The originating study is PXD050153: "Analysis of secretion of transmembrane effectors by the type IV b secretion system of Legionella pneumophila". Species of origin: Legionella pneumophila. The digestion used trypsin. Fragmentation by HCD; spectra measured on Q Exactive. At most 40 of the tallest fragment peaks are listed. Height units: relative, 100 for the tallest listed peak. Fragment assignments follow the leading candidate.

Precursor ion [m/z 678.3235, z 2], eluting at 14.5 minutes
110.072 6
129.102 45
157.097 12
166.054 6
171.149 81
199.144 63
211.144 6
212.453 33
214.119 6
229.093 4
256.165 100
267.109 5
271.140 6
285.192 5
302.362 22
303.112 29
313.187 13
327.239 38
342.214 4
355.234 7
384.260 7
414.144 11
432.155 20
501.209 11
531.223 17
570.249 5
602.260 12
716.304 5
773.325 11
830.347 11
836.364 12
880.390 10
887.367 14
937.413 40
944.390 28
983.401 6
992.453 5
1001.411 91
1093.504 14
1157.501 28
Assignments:
166.054	y1 +M[Oxidation]
303.112	y2 +H
432.155	y3 +E
531.223	y4 +V
602.260	y5 +A
716.304	y6 +N
773.325	y7 +G
830.347	y8 +G
887.367	y9 +G
944.390	y10 +G
1001.411	y11 +G
501.209	y11^2
1157.501	y13 +GV
199.144	b2 +VV
256.165	b3 +G
355.234	b4 +V
414.144	y3-H2O
880.390	y10-CH4SO
937.413	y11-CH4SO
983.401	y11-H2O
1093.504	y13-CH4SO
570.249	y13-H2O^2
171.149	a2
327.239	a4
129.102	int VG-CO
157.097	int VG
214.119	int GVG
229.093	int GGN
267.109	int EH
271.140	int GVGG
313.187	int VGVG
110.072	immonium H
First choice: VVGVGGGGGNAVEHM[Oxidation] (0.99)
Elemental formula: C55H90N18O20S | Mass error: +1.8 ppm | Taxon: Legionella pneumophila | Neutral mass: 1354.632 Da | Termini: one end was not made by the enzyme | Residues whose order the peaks leave open: none